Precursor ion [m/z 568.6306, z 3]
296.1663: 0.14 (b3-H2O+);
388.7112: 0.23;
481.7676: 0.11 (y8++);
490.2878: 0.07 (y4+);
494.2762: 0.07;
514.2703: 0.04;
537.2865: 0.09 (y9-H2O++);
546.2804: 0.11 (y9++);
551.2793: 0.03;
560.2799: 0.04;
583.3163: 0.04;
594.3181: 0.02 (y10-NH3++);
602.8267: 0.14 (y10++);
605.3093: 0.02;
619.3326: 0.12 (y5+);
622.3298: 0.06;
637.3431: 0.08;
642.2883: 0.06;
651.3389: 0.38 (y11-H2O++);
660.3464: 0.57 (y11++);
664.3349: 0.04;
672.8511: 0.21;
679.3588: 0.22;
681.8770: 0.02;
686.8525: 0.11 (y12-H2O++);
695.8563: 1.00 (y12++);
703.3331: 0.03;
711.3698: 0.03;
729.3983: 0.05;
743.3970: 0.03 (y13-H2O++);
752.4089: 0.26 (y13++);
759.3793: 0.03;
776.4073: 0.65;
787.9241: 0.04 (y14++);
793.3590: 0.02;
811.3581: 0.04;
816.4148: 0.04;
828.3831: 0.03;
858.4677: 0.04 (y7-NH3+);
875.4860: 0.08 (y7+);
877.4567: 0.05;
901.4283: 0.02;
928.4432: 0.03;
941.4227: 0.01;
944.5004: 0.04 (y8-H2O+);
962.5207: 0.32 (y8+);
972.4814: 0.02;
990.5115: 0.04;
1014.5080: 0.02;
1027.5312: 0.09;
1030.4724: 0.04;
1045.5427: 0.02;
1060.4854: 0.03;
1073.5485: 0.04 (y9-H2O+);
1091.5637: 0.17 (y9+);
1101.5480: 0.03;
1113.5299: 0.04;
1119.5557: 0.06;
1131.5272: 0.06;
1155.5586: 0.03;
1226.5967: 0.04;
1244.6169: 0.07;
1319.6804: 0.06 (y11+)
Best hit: EALAS[Formyl]LESQKEETIK
Certainty: good
Modified residues: formylation on S5
Calculated mass: 1702.8625 Da
Explained intensity: 58%
Order not fixed by the main ion series: Q9-K10, E12-K15

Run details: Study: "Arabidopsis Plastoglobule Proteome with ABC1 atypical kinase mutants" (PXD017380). Taxonomy: Arabidopsis thaliana. Sample conditions: strain: Col-0; time: 2.5 weeks growth; medium: soil, 16 hour photoperiod. The protease here was trypsin. Instrument | Q Exactive.